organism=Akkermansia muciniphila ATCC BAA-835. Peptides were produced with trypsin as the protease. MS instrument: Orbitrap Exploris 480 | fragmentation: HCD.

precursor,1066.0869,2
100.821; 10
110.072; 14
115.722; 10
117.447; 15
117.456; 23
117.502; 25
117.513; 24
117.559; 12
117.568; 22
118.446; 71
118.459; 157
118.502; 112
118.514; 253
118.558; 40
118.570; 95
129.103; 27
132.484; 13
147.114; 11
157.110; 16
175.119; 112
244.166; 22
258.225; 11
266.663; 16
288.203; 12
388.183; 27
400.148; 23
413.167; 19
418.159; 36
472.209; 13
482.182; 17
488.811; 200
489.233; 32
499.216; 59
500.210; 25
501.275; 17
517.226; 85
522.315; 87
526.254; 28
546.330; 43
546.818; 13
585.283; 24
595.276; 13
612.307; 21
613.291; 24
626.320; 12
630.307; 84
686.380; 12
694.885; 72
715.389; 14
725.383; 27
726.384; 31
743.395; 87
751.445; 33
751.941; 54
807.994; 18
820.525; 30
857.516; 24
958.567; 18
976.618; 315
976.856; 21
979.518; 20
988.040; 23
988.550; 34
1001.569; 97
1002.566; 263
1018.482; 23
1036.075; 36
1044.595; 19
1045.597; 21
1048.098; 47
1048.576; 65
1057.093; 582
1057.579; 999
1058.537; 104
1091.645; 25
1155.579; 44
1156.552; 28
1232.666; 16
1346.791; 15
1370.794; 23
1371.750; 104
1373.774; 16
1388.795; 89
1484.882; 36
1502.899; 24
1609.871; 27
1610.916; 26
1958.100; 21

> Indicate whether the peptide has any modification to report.
Nope.

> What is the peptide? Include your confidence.
ESSNVILPAEDGKLRPHLR - almost certain

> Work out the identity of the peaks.
| m/z | ion |
|---|---|
| 110.072 | imm(H) |
| 157.110 | y1-H2O |
| 175.119 | y1 |
| 288.203 | y2 |
| 388.183 | int SSNV |
| 400.148 | b4-H2O |
| 413.167 | int PAED |
| 418.159 | b4 |
| 489.233 | a5 |
| 499.216 | b5-H2O |
| 517.226 | b5 |
| 522.315 | y4 |
| 546.330 | y9^2 |
| 612.307 | b6-H2O |
| 613.291 | b6-NH3 |
| 630.307 | b6 |
| 686.380 | y12-NH3^2 |
| 694.885 | y12^2 |
| 725.383 | b7-H2O |
| 743.395 | b7 |
| 751.445 | y13^2 |
| 751.941 | y13^2 13C |
| 857.516 | y15^2 |
| 976.618 | y8 |
| 1001.569 | y18^2 |
| 1057.093 | prec-H2O^2 |
| 1057.579 | prec-NH3^2 |
| 1091.645 | y9 |
| 1371.750 | y12-NH3 |
| 1388.795 | y12 |
| 1609.871 | b15 |

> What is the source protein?
L-glutamate gamma-semialdehyde dehydrogenase (Amuc_2066, B2UPA5), residues 132 to 150.

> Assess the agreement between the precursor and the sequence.
The calculated m/z is 1066.0846, so the error is +2.2 ppm.

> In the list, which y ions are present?
y1, y2, y4, y8, y9, y12, y13, y15 and y18.

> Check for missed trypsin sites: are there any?
missed=1; after K13.